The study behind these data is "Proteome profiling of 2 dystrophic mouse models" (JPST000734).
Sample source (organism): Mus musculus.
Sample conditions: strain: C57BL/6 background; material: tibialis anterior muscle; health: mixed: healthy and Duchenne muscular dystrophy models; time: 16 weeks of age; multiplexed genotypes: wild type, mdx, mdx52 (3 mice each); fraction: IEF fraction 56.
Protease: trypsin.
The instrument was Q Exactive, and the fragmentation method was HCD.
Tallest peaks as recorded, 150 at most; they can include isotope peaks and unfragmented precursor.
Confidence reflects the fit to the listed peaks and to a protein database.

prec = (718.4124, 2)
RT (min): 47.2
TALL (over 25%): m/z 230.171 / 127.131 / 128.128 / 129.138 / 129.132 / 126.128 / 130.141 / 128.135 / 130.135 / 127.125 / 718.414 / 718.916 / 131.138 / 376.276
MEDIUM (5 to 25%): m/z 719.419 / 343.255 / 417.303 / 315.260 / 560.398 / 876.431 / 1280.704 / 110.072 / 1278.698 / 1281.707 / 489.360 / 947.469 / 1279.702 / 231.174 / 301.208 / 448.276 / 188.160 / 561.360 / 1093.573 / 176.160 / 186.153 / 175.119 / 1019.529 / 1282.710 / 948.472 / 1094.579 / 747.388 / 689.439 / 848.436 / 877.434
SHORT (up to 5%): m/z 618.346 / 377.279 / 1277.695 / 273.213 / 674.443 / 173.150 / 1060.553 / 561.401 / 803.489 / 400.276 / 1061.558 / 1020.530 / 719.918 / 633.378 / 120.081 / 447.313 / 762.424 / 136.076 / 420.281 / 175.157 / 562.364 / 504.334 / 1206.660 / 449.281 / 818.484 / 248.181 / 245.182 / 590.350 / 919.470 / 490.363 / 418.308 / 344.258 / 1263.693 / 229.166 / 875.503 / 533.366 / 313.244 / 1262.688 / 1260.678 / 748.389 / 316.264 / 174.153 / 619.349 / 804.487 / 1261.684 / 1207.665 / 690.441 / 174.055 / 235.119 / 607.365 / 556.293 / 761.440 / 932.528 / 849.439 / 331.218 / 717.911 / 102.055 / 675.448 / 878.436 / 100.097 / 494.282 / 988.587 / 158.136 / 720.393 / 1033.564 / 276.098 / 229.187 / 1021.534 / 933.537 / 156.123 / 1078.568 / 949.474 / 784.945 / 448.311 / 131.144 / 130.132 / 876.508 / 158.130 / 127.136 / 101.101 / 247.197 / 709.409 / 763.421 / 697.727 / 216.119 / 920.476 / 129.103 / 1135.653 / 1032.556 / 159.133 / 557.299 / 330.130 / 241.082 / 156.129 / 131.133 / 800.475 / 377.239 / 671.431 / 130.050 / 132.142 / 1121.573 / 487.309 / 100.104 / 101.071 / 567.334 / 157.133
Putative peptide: (tmt)-LGW(diox)EEALK(tmt)
Confidence: 0.90
Chemical formula: C60[13C]8H108N12[15N]2O19
Bond coverage: 7 of 7
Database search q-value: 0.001
Source protein: Nebulin (Neb, A0A571BF58)
Organism: Mus musculus
Observed mass: 1434.810 Da
Order not fixed by the main ion series: none
Ion assignments:
- 102.055: Imm-E
- 126.128: tag reporter
- 127.125: tag reporter
- 127.131: tag reporter
- 127.136: tag reporter
- 128.128: tag reporter
- 128.135: tag reporter
- 129.132: tag reporter
- 129.138: tag reporter
- 130.132: tag reporter
- 130.135: tag reporter
- 130.141: tag reporter
- 131.133: tag reporter
- 131.138: tag reporter
- 131.144: tag reporter
- 132.142: tag reporter isotope
- 230.171: whole tag
- 231.174: whole tag isotope
- 315.260: a_1
- 316.264: a_1 isotope
- 330.130: EEA internal
- 343.255: b_1
- 344.258: b_1 isotope
- 376.276: y_1
- 377.279: y_1 isotope
- 400.276: b_2
- 489.360: y_2
- 490.363: y_2 isotope
- 560.398: y_3
- 561.401: y_3 isotope
- 590.350: a_3
- 618.346: b_3
- 619.349: b_3 isotope
- 671.431: y_4-H2O
- 689.439: y_4
- 690.441: y_4 isotope
- 709.409: prec-H2O++
- 718.414: prec++
- 718.916: prec++ isotope
- 719.419: prec++ 2nd isotope
- 719.918: prec++ 3rd isotope
- 747.388: b_4
- 748.389: b_4 isotope
- 800.475: y_5-H2O
- 818.484: y_5
- 848.436: a_5
- 849.439: a_5 isotope
- 876.431: b_5
- 877.434: b_5 isotope
- 878.436: b_5 2nd isotope
- 919.470: a_6
- 920.476: a_6 isotope
- 947.469: b_6
- 948.472: b_6 isotope
- 949.474: b_6 2nd isotope
- 1019.529: y_6-NH3
- 1020.530: y_6-NH3 isotope
- 1021.534: y_6-NH3 2nd isotope
- 1032.556: a_7
- 1060.553: b_7
- 1061.558: b_7 isotope
- 1093.573: y_7
- 1094.579: y_7 isotope